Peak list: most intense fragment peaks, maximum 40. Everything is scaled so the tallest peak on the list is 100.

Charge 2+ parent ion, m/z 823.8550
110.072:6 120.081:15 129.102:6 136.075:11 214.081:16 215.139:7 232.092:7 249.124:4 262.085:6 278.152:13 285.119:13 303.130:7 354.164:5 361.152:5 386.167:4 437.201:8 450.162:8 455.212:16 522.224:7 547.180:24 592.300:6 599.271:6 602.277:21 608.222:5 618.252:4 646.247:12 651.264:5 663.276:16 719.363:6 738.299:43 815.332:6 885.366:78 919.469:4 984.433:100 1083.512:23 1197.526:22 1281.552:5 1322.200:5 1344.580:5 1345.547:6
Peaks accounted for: {"Imm-F": 120.081, "y1-H2O": 129.102, "b3-H2O": 214.081, "b3": 232.092, "int(M[Oxidation]N)": 262.085, "y2": 278.152, "b4-H2O": 285.119, "b4": 303.130, "int(M[Oxidation]NV)": 361.152, "b5-CH4SO": 386.167, "b5": 450.162, "y4": 522.224, "b6-NH3": 547.180, "y10 2+": 599.271, "b7-NH3": 646.247, "y5": 651.264, "b7": 663.276, "y6": 738.299, "p-NH3 2+": 815.332, "y7": 885.366, "y8": 984.433, "y9": 1083.512, "y10": 1197.526, "y11": 1344.580}
Sequence: SGSAM[Oxidation]NVVFSEDEMK [99%]
Modified residues: oxidation on M5
Formula: C67H107N17O27S2
Monoisotopic mass: 1645.6964 Da
Mass error: -0.6 ppm
Intensity explained: 79%
Source protein: Carbamoyl-phosphate synthase [ammonia], mitochondrial (CPS1, P31327)
Location: 1135-1149
Species: Homo sapiens
Measured neutral mass: 1645.695 Da
Stretches of unproven order: S1-S3, D12-E13, M14-K15

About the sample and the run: The sample comes from Homo sapiens. For these spectra the fragmentation method was HCD.